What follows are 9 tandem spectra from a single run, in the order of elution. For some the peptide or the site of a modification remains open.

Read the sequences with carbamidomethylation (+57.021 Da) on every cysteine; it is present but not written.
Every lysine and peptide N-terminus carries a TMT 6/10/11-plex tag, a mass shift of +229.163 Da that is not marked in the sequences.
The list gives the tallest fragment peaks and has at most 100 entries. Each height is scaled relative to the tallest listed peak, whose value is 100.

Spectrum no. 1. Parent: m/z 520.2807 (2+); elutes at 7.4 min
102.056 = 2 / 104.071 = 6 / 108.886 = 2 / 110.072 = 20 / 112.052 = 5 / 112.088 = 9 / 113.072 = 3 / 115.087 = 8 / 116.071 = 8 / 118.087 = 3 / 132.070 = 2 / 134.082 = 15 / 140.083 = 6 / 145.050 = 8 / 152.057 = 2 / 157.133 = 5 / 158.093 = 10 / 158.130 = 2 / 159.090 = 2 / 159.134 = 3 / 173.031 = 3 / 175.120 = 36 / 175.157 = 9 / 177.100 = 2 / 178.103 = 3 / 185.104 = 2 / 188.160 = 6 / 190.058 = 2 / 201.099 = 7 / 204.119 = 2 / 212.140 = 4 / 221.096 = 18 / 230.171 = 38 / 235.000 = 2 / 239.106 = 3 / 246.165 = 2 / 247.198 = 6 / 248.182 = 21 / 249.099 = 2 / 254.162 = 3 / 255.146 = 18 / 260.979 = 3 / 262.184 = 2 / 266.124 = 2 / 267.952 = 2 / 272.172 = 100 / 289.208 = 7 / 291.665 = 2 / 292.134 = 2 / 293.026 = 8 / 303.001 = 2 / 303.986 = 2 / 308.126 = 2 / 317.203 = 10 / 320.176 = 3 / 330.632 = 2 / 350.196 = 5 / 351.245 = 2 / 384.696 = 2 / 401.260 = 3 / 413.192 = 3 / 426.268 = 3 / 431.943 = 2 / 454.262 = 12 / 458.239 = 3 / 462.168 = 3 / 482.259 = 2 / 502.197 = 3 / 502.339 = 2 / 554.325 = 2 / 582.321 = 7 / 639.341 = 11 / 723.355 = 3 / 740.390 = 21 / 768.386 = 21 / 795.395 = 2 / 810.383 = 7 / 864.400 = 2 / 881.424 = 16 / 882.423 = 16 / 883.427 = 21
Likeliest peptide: SHQGEPR
Estimated confidence: 0.95
Ions assigned: immonium E (102.056); immonium H (110.072); immonium R-NH3 (112.088); y1-NH3 (158.093); y1 (175.120); tag ion (230.171); y2-H2O (254.162); y2-NH3 (255.146); int(HQ) (266.124); y2 (272.172); a1 (289.208); b1 (317.203); b4++ (320.176); b5++ (384.696); a2 (426.268); b2 (454.262); y4 (458.239); a3 (554.325); b3 (582.321); b4 (639.341); y6 (723.355); a5 (740.390); b5 (768.386)

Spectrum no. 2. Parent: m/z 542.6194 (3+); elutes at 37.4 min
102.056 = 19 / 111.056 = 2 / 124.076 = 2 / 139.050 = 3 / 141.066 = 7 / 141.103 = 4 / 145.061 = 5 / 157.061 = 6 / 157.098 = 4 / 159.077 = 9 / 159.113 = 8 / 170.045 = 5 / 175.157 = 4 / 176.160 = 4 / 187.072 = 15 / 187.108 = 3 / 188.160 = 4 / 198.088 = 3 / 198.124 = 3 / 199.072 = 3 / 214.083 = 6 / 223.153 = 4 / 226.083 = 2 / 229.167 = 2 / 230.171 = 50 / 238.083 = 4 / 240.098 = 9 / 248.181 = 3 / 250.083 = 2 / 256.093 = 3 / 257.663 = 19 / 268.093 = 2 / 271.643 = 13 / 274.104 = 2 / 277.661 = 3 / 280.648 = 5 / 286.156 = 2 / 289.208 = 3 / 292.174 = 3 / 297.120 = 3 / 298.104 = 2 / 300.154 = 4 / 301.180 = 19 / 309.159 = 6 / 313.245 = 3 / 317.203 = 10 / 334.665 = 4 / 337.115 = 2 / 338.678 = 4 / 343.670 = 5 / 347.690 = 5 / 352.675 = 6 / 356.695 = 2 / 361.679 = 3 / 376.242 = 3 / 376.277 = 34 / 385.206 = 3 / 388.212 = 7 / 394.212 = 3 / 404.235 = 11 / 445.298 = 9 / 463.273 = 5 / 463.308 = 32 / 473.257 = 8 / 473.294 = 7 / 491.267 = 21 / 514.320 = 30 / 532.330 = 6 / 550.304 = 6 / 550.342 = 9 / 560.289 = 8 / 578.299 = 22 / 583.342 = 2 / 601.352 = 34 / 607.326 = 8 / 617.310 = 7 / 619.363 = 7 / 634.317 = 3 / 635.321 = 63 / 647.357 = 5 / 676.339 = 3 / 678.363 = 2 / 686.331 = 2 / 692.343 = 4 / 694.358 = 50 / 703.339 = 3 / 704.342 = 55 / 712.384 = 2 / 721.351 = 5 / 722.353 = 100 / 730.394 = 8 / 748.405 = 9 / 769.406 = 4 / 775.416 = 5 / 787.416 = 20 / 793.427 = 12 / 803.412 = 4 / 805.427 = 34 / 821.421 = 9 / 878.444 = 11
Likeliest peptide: SSSSGSVGES[Dehydrated]SSK
Estimated confidence: 0.50
Lower-ranked matches: SSSSGSVGESS[Dehydrated]SK (0.30); SSSSGSVGESSS[Dehydrated]K (0.05)
Localization is not certain.
Ions assigned (top candidate): immonium E (102.056); int(S[Dehydrated]S-H2O) (139.050); int(SG) (145.061); int(S[Dehydrated]S) (157.061); int(VG) (157.098); int(GE-CO) (159.077); int(SV-CO) (159.113); int(GE) (187.072); int(SV) (187.108); int(ES[Dehydrated]) (199.072); y2-H2O++ (223.153); tag ion (230.171); int(GES[Dehydrated]-H2O) (238.083); int(GES[Dehydrated]) (256.093); a1 (289.208); y4-H2O++ (301.180); b1 (317.203); a2 (376.242); y1 (376.277); y6-H2O++ (394.212); b2 (404.235); y2-H2O (445.298); a3 (463.273); y2 (463.308); b3-H2O (473.257); b3 (491.267); y3-H2O (532.330); a4 (550.304); y3 (550.342); b4-H2O (560.289); b4 (578.299); y4-H2O (601.352); a5 (607.326); b5-H2O (617.310); y4 (619.363); b5 (635.321); a6 (694.358); b6-H2O (704.342); b6 (722.353); y5-H2O (730.394); y5 (748.405); y6-H2O (787.416); a7 (793.427); b7-H2O (803.412); y6 (805.427); b7 (821.421); b8 (878.444)

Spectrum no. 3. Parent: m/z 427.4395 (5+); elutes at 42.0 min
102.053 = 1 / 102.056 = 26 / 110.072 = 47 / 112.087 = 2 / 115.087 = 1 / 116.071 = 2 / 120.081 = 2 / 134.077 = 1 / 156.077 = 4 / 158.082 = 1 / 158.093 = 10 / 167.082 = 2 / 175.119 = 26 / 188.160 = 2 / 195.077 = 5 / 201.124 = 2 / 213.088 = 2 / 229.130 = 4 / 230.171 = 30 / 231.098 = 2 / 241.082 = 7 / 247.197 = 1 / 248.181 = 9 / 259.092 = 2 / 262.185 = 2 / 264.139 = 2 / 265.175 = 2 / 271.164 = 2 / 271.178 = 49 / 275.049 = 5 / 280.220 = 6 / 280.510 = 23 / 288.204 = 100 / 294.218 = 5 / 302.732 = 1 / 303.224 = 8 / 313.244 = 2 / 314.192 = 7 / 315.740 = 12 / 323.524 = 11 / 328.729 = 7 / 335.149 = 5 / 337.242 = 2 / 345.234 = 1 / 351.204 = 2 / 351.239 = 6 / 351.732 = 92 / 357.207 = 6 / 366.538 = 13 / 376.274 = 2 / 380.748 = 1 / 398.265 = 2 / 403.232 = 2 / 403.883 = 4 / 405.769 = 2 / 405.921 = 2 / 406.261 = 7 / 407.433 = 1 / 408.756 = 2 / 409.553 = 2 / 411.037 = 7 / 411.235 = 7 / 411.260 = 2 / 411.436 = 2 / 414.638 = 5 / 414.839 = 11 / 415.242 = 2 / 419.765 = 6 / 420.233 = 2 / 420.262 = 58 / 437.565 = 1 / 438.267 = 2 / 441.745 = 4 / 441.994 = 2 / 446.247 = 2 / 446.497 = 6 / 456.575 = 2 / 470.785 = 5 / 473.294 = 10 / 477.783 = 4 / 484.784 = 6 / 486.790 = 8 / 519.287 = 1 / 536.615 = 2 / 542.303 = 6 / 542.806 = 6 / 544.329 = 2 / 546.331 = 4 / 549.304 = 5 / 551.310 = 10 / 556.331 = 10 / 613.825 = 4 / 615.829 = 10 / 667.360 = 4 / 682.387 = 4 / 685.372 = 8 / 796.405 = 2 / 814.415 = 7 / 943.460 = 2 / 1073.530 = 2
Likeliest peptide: KN[Deamidated]HEEEM[Oxidation]KDLR
Estimated confidence: 0.98
Ions assigned: immonium E (102.056); immonium H (110.072); immonium R-NH3 (112.087); y1-NH3 (158.093); y1 (175.119); tag ion (230.171); int(EE-CO) (231.098); int(EE-H2O) (241.082); int(EE) (259.092); y2-NH3 (271.178); b3+++ (280.510); y2 (288.204); b1++ (294.218); b4+++ (323.524); b2++ (351.732); b5+++ (366.538); y4++ (380.748); y3 (403.232); b6+++ (409.553); b3-H2O++ (411.260); p-CH4SO^5 (414.638); p-CH4SO^5 M+1 (414.839); b3++ (420.262); int(KD) (473.294); b4++ (484.784); b5++ (549.304); b6++ (613.825)

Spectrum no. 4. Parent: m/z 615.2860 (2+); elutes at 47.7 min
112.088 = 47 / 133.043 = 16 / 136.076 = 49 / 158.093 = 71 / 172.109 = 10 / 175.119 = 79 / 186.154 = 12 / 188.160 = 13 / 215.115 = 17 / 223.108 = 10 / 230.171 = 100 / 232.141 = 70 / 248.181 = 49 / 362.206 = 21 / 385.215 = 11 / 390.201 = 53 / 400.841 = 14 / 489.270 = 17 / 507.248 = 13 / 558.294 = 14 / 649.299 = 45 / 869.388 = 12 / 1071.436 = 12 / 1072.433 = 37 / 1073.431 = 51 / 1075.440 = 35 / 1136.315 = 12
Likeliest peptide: CVCYGEGR
Estimated confidence: 0.99
Ions assigned: immonium R-NH3 (112.088); immonium C(cam) (133.043); immonium Y (136.076); y1-NH3 (158.093); y1 (175.119); y2-NH3 (215.115); tag ion (230.171); y2 (232.141); a1 (362.206); b1 (390.201); b2 (489.270); b3 (649.299); b5 (869.388)

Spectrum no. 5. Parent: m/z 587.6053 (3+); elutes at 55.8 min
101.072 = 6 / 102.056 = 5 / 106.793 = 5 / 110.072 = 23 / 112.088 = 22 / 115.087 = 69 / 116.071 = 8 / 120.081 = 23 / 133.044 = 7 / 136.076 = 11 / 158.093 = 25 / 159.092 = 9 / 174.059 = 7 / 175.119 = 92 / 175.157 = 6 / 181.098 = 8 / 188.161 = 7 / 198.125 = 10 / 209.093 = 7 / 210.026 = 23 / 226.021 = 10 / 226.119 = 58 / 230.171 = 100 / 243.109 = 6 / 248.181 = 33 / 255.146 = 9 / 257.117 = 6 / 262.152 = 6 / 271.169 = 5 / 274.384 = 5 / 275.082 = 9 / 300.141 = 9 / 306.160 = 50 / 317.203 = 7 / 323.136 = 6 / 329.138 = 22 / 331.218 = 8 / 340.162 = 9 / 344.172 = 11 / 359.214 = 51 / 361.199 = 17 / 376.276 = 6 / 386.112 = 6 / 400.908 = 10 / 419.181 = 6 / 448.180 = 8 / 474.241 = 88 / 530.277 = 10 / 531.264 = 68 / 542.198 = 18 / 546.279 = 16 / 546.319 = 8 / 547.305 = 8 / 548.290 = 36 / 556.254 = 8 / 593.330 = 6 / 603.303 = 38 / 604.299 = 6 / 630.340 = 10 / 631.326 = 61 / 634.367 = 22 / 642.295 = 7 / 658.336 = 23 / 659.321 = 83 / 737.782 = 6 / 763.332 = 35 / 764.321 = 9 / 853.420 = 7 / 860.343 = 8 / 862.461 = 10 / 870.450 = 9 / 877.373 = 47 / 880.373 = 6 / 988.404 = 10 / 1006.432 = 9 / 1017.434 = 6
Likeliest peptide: EN[Deamidated]GQPQNCGGQWR
Estimated confidence: 0.99
Ions assigned: immonium Q (101.072); immonium E (102.056); immonium R-NH3 (112.088); immonium C(cam) (133.044); y1-NH3 (158.093); immonium W (159.092); y1 (175.119); int(QP-CO) (198.125); int(QP) (226.119); tag ion (230.171); int(QN) (243.109); int(NC) (275.082); a1 (331.218); int(PQN) (340.162); y2-NH3 (344.172); b1 (359.214); y2 (361.199); b2 (474.241); b3 (531.264); y4 (546.279); y5 (603.303); a4 (631.326); b4-NH3 (642.295); b4 (659.321); y6 (763.332); y7-NH3 (860.343); y7 (877.373); y8-NH3 (988.404)

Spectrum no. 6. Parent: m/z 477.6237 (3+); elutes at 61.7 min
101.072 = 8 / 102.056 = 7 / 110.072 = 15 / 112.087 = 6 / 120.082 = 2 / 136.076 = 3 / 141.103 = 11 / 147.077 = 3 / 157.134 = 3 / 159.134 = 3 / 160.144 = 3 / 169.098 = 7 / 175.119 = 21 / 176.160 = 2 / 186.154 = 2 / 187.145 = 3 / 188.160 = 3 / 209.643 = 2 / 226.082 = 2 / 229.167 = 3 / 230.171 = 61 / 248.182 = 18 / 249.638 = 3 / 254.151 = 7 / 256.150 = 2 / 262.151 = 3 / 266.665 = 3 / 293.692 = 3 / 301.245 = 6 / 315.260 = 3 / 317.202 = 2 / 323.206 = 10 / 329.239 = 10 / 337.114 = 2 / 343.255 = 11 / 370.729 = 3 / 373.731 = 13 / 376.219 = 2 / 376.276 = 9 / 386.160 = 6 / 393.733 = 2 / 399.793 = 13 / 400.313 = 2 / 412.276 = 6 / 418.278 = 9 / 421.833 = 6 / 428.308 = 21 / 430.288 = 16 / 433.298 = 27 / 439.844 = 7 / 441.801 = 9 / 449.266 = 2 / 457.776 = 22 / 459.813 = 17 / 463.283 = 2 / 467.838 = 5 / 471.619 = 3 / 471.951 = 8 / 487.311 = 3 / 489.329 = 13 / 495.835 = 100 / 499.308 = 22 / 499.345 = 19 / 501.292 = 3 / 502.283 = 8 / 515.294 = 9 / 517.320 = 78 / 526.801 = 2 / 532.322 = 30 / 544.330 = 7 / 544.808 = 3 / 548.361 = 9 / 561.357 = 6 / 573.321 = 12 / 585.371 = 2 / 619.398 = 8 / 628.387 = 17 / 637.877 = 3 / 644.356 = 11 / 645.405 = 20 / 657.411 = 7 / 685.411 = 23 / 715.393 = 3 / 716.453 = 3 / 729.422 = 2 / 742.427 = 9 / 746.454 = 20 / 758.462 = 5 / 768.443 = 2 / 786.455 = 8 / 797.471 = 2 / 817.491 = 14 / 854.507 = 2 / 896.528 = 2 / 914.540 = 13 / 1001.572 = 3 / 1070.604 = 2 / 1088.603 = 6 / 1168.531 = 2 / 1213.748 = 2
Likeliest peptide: LSSPADAIAK
Estimated confidence: 0.90
Ions assigned: tag ion (230.171); a1 (315.260); b1 (343.255); y5++ (373.731); y1 (376.276); b2-H2O (412.276); b2 (430.288); y7-NH3++ (449.266); y7++ (457.776); p-H2O+++ (471.619); p-NH3+++ (471.951); a3 (489.329); b3-H2O (499.308); y8++ (501.292); b3 (517.320); y9++ (544.808); a5 (657.411); b5 (685.411); y5-NH3 (729.422); y5 (746.454); y6 (817.491); y7-H2O (896.528); y7 (914.540); y8 (1001.572); y9-H2O (1070.604); y9 (1088.603)

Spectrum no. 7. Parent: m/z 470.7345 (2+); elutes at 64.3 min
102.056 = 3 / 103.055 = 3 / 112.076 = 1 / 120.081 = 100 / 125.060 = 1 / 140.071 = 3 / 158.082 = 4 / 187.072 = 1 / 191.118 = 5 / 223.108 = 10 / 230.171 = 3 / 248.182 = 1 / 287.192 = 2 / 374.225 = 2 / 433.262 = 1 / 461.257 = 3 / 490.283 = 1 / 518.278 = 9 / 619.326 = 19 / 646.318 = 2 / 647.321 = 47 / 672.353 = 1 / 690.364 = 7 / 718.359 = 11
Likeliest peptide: GSSGEAFG
Estimated confidence: 0.99
Ions assigned: immonium E (102.056); immonium F (120.081); int(GE) (187.072); y2 (223.108); tag ion (230.171); b1 (287.192); b2 (374.225); a3 (433.262); b3 (461.257); a4 (490.283); b4 (518.278); a5 (619.326); b5 (647.321); a6 (690.364); b6 (718.359)

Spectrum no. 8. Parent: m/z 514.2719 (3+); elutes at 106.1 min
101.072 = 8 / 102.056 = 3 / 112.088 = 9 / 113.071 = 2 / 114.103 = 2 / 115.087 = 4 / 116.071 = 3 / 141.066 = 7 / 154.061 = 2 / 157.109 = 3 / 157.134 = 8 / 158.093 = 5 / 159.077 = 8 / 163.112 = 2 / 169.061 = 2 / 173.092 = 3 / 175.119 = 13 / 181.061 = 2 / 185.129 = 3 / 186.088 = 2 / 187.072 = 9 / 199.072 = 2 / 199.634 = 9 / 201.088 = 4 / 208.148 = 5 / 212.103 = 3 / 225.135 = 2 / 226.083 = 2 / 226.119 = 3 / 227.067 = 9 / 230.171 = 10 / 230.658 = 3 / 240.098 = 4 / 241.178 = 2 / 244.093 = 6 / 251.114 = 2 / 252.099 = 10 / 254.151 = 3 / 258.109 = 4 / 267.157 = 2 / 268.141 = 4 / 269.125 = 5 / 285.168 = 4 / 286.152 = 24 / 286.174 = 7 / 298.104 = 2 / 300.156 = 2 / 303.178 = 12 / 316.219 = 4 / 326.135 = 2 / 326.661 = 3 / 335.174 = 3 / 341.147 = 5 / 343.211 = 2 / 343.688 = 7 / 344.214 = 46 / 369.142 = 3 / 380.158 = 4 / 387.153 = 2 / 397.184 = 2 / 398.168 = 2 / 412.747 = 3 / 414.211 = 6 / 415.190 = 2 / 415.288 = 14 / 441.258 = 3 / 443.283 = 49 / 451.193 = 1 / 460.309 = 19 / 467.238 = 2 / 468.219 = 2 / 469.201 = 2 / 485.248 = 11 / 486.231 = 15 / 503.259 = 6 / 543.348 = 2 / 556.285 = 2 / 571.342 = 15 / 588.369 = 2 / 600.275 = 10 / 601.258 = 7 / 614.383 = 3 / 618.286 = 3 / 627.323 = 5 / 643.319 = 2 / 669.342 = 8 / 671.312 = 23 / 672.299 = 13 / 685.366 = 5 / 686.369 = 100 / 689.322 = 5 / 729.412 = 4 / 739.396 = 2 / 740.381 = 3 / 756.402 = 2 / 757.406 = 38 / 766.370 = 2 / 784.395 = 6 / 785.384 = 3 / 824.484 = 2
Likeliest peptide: no reliable match

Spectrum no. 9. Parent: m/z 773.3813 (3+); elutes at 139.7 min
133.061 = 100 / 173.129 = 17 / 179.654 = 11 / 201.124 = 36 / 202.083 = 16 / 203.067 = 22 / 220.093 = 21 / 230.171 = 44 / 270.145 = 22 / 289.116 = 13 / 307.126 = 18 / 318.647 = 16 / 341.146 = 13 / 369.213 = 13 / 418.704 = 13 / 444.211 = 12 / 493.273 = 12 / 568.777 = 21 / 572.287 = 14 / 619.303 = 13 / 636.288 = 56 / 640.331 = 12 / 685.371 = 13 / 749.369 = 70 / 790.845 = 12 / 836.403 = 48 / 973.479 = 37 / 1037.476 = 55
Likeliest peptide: M[Oxidation]SGDLSSNVTVSVTSSTISSN
Estimated confidence: 0.90
Ions assigned: y1 (133.061); int(LS-CO) (173.129); int(LS) (201.124); y2-H2O (202.083); y2-NH3 (203.067); y2 (220.093); tag ion (230.171); y3-H2O (289.116); y3 (307.126); b4-CH4SO (572.287); b4 (636.288); b5-CH4SO (685.371); b5 (749.369); b6 (836.403); b8-CH4SO (973.479); b8 (1037.476)

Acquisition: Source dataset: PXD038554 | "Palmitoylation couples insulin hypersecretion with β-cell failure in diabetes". The sample analysed here came from Mus musculus. Conditions of this sample: material: pancreatic islets; extract: acyl-RAC palmitoylated protein enrichment. The proteins were cleaved with trypsin. The peptides were measured on Q Exactive HF.